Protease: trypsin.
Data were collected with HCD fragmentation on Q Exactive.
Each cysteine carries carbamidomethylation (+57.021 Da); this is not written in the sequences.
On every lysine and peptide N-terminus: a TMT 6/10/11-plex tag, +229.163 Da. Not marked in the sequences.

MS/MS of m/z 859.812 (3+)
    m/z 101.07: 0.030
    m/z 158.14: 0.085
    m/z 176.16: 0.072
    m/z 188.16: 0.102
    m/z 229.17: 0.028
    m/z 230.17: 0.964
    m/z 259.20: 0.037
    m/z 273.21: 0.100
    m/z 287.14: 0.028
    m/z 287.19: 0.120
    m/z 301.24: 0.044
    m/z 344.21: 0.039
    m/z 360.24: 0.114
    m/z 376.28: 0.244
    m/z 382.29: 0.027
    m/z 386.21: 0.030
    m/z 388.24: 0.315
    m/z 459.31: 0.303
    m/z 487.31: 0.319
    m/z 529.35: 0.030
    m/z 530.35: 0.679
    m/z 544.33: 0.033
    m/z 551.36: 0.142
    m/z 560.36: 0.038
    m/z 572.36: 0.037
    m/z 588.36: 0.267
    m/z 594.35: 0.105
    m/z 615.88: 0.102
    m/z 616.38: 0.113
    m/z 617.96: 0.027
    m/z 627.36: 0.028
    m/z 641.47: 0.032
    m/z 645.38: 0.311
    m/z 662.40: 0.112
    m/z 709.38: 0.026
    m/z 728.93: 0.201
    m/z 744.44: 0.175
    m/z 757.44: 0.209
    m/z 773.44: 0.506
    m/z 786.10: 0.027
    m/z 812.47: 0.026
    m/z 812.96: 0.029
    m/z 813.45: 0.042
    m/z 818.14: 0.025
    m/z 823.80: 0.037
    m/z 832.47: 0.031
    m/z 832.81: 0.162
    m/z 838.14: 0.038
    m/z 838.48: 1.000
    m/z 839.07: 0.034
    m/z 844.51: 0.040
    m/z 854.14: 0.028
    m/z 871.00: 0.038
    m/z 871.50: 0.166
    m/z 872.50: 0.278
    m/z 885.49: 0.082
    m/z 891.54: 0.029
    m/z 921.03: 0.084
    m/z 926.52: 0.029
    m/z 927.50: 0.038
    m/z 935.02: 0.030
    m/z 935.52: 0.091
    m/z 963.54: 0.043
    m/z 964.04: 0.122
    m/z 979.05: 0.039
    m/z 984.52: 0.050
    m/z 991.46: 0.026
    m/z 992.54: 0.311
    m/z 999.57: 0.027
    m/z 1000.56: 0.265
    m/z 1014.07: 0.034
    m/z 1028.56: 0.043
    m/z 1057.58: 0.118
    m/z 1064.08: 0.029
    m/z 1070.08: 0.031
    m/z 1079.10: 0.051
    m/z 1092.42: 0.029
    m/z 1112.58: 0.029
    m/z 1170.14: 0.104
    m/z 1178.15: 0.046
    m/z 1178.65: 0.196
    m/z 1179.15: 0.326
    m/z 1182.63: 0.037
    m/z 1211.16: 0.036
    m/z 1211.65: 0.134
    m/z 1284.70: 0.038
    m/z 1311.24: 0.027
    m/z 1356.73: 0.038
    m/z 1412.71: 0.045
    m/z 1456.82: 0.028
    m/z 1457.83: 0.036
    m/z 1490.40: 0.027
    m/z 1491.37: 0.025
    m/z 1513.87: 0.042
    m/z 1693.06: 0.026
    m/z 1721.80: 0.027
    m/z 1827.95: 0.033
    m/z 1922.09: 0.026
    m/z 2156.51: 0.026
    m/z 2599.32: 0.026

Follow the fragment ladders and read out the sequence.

The precursor appears at m/z 859.812 with charge 3+; its neutral mass is 2576.414 Da.

y ladder as read from the C-terminus, with water plus a proton (19.018) as the base:
y1 376.28: +357.26 = K(+229.16)
y3 594.35: +218.07 = a gap that fits A + M(+15.99), or M + S (order open)
y4 709.38: +115.03 = D
Step from the final y ion to the whole peptide (MH+): 1868.04 = residues left unassigned

b series read N-terminus first; origin at a proton (1.007):
b1 287.19: +286.18 = G with the terminal +229.16
b2 388.24: +101.05 = T
b3 487.31: +99.07 = V
b4 588.36: +101.05 = T
b5 645.38: +57.02 = G
b6 773.44: +128.06 = Q
b7 872.50: +99.06 = V
b8 1000.56: +128.06 = Q
b9 1057.58: +57.02 = G
b 1412.71: +355.13 = residues left unassigned

From b 1412.71, y 709.38 and the neutral mass: 456.34 = a gap that fits K(+229.16) + V (order open)

Putting the steps together: GTVTGQVQG(355.13 Da)(456.34 Da)D(218.07 Da)K. This is not a full sequence.

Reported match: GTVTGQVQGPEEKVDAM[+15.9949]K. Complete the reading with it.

The gap of 355.13 is PEE, calculated 355.138.
The gap of 456.34 is K[+229.1629]V, calculated 456.326.
The gap of 218.07 is AM[+15.9949], calculated 218.073.
Whole peptide: calculated 2576.409 Da, measured 2576.414.

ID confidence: 0.99
Fragment ions: 101.07 = immonium Q, 230.17 = tag ion, 259.20 = a1, 287.14 = int TGQ, 287.19 = b1, 360.24 = a2, 376.28 = y1, 386.21 = int VTGQ, 388.24 = b2, 459.31 = a3, 487.31 = b3, 530.35 = y3-CH4SO, 560.36 = a4, 572.36 = int KVD, 588.36 = b4, 594.35 = y3, 627.36 = b5-H2O, 645.38 = b5, 709.38 = y4, 744.44 = y5-CH4SO, 773.44 = b6, 838.48 = p-CH4SO+++, 844.51 = a7, 854.14 = p-NH3+++, 872.50 = b7, 885.49 = b13++, 926.52 = b14-NH3++, 927.50 = int PEEKVD, 935.02 = b14++, 992.54 = b15++, 1000.56 = b8, 1057.58 = b9, 1412.71 = b12, 1513.87 = y10-CH4SO